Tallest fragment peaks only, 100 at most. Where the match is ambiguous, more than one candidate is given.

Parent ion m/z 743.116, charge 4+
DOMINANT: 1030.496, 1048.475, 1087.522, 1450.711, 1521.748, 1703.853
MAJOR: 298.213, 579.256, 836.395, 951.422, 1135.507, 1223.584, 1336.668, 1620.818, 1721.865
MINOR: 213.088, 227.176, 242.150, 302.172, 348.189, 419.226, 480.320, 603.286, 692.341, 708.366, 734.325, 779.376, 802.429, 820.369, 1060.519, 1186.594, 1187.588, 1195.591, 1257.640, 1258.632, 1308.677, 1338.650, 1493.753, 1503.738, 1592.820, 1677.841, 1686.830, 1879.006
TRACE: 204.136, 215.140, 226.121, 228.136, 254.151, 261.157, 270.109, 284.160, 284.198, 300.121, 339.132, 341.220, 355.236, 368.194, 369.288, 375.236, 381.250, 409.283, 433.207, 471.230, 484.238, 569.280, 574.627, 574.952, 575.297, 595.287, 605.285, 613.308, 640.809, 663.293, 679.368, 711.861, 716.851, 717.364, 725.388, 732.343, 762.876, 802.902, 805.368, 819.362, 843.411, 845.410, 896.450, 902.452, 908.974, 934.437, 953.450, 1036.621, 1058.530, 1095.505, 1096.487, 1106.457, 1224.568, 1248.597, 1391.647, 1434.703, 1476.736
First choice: LQTDHIGHTGYINAVTISPDGSLC(+57.02)ASGGK
Chance of being right: 0.99
Modifications: carbamidomethylation on C24 | Molecular formula: C126H201N37O44S | Calculated mass: 2968.4349 Da | Share of listed intensity explained: 66% | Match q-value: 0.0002 | Source protein: Guanine nucleotide-binding protein subunit beta-like protein (SMACR_07639, A0A8S9A073) | Position in protein: 184-212 | Protein's organism: Sordaria macrospora
Peaks accounted for: 204.136: y2 | 213.088: PD internal | 215.140: TI internal | 228.136: IN internal | 242.150: b2 | 261.157: y3 | 270.109: PDG internal | 284.160: TIS-H2O internal | 300.121: SPD internal | 302.172: TIS internal | 348.189: y4 | 419.226: y5 | 484.238: b13+++ | 574.627: b16+++ | 579.256: y6 | 595.287: b5 | 603.286: b11-H2O++ | 692.341: y7 | 708.366: b6 | 716.851: b13-H2O++ | 779.376: y8 | 819.362: y9-NH3 | 836.395: y9 | 902.452: b8 | 908.974: b17-H2O++ | 951.422: y10 | 1048.475: y11 | 1058.530: b20-H2O++ | 1060.519: b10 | 1135.507: y12 | 1187.588: b23-NH3++ | 1195.591: a11 | 1223.584: b11 | 1248.597: y13 | 1308.677: a12 | 1336.668: b12 | 1450.711: b13 | 1493.753: a14 | 1503.738: b14-H2O | 1521.748: b14 | 1592.820: a15 | 1620.818: b15 | 1703.853: b16-H2O | 1721.865: b16

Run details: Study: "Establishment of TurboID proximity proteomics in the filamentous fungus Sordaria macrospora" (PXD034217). Origin (species): Sordaria macrospora. Experimental condition: material: mycelium; medium: Sordaria Westergaard's medium with 50 nM biotin and 40 mg/L arginine; time: 4 days growth; treatment: biotin boost 10 µM, 30 min; extract: biotin affinity purification (Strep-Tactin). Digestion enzyme: trypsin. Note that the instrument was Q Exactive HF. Fragment peaks have been charge-reduced to 1+ wherever their charge could be determined.